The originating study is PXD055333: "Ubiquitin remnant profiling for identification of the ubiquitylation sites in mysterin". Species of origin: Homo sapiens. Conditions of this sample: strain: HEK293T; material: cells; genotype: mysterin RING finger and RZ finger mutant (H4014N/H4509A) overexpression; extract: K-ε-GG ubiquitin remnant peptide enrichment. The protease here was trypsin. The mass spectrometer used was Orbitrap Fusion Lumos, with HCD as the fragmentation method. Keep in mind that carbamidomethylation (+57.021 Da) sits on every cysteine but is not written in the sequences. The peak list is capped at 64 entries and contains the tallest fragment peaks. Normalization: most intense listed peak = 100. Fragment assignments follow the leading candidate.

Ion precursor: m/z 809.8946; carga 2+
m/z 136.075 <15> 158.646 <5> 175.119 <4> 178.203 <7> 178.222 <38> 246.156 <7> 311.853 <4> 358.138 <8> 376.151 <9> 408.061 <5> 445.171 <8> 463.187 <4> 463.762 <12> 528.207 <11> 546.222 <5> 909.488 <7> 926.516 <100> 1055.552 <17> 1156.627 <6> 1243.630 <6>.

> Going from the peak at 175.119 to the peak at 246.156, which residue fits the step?
The observed gap, 71.037, agrees with the residue mass of alanine (A), 71.037.

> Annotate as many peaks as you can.
175.119 y1 +R, 246.156 y2 +A, 926.516 y7, 463.762 y7++, 1055.552 y8 +E, 1156.627 y9 +T, 1243.630 y10 +S, 376.151 b3 +[Gln->pyro-Glu]-QTY, 463.187 b4 +S, 909.488 y7-NH3, 358.138 b3-H2O, 445.171 b4-H2O, 546.222 b5-H2O, 136.075 immonium Y

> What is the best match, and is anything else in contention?
[Gln->pyro-Glu]-QTYSTEPNNLK[GG]AR
Reliability: near certain